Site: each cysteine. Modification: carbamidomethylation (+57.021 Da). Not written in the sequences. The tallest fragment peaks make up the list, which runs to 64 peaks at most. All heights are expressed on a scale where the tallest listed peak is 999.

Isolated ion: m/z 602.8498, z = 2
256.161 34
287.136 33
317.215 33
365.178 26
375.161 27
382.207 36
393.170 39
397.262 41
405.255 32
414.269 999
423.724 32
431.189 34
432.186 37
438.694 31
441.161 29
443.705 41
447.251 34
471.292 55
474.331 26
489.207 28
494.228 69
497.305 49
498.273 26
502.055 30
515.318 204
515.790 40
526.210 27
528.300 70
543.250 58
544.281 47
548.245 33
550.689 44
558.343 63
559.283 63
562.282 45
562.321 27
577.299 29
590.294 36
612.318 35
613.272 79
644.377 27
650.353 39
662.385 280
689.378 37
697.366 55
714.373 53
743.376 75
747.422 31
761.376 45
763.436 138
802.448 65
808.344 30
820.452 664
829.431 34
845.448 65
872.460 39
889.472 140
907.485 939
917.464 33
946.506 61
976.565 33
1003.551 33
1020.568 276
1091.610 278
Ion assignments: 414.269 = y4; 907.485 = y9; 820.452 = y8; 662.385 = y6; 1091.610 = y11; 1020.568 = y10; 515.318 = y5; 889.472 = y9-H2O; 763.436 = y7; 802.448 = y8-H2O; 497.305 = y5-H2O; 317.215 = y3; 1003.551 = y10-NH3; 644.377 = y6-H2O
Match: IALSGTFTPGIK
Estimated probability: 0.99
Modified residues: none; Calculated monoisotopic mass: 1203.6863 Da; Intensity explained: 67%; Cleavages seen: 9 of 11; Order not fixed by the main ion series: G10-K12

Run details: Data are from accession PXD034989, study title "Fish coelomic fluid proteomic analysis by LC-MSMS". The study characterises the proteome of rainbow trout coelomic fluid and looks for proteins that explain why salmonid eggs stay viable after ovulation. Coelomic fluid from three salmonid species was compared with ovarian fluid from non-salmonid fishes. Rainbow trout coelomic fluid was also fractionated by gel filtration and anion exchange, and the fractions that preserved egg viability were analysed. Enzymatic digestion was performed using trypsin. Measurements were performed with timsTOF Pro as the instrument.